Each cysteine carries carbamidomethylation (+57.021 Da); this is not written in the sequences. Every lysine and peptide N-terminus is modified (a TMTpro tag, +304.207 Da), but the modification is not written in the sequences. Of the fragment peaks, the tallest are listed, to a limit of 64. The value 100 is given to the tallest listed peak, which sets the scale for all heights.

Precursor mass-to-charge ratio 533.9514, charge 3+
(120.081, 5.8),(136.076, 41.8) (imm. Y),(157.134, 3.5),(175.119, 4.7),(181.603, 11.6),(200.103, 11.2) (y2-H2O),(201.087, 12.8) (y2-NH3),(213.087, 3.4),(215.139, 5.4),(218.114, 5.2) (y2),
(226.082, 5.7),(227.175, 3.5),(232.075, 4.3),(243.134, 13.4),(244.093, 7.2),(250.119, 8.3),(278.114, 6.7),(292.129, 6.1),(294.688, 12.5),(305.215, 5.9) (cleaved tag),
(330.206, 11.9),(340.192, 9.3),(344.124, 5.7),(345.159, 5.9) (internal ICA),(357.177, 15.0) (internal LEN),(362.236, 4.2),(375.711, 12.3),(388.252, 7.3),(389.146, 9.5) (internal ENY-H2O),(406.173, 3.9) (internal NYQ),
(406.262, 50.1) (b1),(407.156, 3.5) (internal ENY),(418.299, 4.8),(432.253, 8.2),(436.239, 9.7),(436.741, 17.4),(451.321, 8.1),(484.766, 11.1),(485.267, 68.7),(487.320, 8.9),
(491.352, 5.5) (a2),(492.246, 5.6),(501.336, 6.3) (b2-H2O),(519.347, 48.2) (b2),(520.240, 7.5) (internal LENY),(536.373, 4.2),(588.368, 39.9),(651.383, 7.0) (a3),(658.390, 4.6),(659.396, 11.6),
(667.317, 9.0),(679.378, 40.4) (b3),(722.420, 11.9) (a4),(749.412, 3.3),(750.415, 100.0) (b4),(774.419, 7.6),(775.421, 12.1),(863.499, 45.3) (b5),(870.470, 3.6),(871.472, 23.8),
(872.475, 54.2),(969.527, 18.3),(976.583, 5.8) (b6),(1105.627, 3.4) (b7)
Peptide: TICAILENYQA
How sure: 99%
Competing matches: none found
Elemental formula: C64[13C]7H115N15[15N]2O22S
Monoisotopic mass: 1598.8299 Da
Precursor error: +1.6 ppm
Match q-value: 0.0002

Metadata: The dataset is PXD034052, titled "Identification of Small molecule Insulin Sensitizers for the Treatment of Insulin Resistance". The biological source of the sample is Mus musculus. Sample conditions: multiplex: pooled TMTpro-16plex channels of mixed experimental conditions. Proteins were proteolysed with trypsin. The peptide ions were fragmented by HCD; the mass spectrometer was Orbitrap Eclipse.